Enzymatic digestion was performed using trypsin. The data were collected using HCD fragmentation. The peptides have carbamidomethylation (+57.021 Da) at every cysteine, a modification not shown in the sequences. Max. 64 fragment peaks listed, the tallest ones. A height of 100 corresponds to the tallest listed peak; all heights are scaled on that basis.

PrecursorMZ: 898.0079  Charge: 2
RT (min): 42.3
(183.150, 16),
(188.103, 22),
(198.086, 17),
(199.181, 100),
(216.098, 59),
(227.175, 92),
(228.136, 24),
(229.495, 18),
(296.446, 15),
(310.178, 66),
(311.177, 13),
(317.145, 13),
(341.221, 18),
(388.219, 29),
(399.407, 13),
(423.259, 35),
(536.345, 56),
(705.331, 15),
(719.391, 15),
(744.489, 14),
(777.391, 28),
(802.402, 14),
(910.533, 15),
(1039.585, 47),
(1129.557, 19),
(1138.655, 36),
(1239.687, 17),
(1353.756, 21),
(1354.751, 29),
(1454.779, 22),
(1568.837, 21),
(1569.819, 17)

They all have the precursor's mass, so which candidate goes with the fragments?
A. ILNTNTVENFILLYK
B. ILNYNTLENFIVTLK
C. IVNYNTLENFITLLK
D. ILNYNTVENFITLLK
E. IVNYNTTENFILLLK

A, that is, ILNTNTVENFILLYK. Matched ions (b and y): 12 for A, 4 for B, 0 for C, 4 for D and 0 for E.

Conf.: 99%
Assigned peaks: [(188.103, "internal NT-CO"), (198.086, "internal NT-H2O"), (199.181, "a2"), (216.098, "internal NT"), (227.175, "b2"), (228.136, "internal LN"), (310.178, "y2"), (317.145, "internal TNT"), (341.221, "b3"), (423.259, "y3"), (536.345, "y4"), (719.391, "y12-NH3++"), (910.533, "y7"), (1039.585, "y8"), (1129.557, "b10-NH3"), (1138.655, "y9"), (1239.687, "y10"), (1353.756, "y11"), (1354.751, "b12-H2O"), (1454.779, "y12"), (1568.837, "y13")]